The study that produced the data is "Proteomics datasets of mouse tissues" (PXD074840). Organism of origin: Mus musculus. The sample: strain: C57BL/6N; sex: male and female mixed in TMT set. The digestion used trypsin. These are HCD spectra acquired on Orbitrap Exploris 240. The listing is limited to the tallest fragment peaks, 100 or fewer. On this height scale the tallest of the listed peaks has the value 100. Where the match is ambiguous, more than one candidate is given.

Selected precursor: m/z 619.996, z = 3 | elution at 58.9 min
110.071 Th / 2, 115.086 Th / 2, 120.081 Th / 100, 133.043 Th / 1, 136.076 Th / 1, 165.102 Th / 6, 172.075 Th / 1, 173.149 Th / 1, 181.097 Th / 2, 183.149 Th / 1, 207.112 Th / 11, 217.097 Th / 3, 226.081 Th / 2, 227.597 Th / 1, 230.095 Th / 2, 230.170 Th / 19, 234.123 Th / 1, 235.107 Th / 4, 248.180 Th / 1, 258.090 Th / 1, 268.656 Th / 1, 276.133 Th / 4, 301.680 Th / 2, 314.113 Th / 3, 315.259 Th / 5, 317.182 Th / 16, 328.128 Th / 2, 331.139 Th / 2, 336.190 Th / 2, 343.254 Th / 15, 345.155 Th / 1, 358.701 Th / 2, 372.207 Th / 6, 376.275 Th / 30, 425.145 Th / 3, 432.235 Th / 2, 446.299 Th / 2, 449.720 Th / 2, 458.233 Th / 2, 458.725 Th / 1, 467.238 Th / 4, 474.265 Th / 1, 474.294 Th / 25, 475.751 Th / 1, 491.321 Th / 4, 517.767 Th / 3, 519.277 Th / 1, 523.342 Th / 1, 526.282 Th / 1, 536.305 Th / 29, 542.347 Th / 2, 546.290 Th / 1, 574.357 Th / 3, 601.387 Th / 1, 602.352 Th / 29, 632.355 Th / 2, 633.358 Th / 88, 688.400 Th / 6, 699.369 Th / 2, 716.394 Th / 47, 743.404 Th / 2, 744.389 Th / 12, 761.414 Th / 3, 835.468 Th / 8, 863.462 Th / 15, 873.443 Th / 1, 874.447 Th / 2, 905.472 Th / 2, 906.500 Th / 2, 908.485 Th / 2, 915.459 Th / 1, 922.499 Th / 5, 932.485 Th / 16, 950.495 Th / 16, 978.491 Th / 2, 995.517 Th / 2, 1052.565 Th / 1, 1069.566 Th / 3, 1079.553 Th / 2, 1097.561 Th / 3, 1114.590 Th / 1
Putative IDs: {"[TMT6plex]-IMQNFSFQPC[Carbamidomethyl]K[TMT6plex]": "99%"}
Modifications: a TMT 6/10/11-plex tag on the N-terminus, carbamidomethylation on C10 and a TMT 6/10/11-plex tag on K11 | Elemental formula: C78[13C]8H134N18[15N]2O21S2 | Backbone bonds with an ion: 10 of 10 | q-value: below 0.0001 | Species: Mus musculus | Neutral mass: 1856.966 Da | Residues whose order the peaks leave open: none
Peak annotations: 376.275 -> y1 | 536.305 -> y2 | 268.656 -> y2++ | 633.358 -> y3 | 317.182 -> y3++ | 761.414 -> y4 | 908.485 -> y5 | 995.517 -> y6 | 343.254 -> b1 | 474.294 -> b2 | 602.352 -> b3 | 716.394 -> b4 | 863.462 -> b5 | 950.495 -> b6 | 1097.561 -> b7 | 519.277 -> y2-NH3 | 743.404 -> y4-H2O | 744.389 -> y4-NH3 | 978.491 -> y6-NH3 | 699.369 -> b4-NH3 | 932.485 -> b6-H2O | 1079.553 -> b7-H2O | 315.259 -> a1 | 446.299 -> a2 | 574.357 -> a3 | 688.400 -> a4 | 835.468 -> a5 | 922.499 -> a6 | 1069.566 -> a7 | 207.112 -> internal FS-CO | 217.097 -> internal FS-H2O | 230.095 -> internal PC[Carbamidomethyl]-CO | 235.107 -> internal FS | 258.090 -> internal PC[Carbamidomethyl] | 276.133 -> internal FQ | 120.081 -> immonium F | 133.043 -> immonium C(cam) | 230.170 -> intact tag